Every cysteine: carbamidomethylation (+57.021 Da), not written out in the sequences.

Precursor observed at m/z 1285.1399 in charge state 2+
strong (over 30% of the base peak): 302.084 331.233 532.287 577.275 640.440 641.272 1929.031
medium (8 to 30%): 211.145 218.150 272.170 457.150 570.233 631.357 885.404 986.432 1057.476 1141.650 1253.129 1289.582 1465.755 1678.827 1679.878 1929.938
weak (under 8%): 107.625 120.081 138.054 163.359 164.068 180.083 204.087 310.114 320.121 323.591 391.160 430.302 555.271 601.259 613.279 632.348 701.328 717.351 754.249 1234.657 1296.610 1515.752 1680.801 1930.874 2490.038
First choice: GHDM(ox)LAPFTAGWQSADLDPLVIAK - near certain
Modifications: oxidation on M4; Monoisotopic mass: 2568.2683 Da; Error: -1.2 ppm; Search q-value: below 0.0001; Measured neutral mass: 2568.265 Da
Matched peaks: 218.150 y2; 331.233 y3; 430.302 y4; 640.440 y6; 1141.650 y11; 1929.031 y18; 310.114 b3; 457.150 b4; 570.233 b5; 641.272 b6; 986.432 b9; 1057.476 b10; 577.275 b6-64; 613.279 a6; 211.145 int. PL; 120.081 immonium F

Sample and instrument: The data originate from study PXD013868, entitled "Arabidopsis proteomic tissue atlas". Origin (species): Arabidopsis thaliana. The sample: strain: Columbia-0; genotype: wild type. The digest was prepared with trypsin. For these measurements the instrument was Q Exactive HF and fragmentation was done by HCD.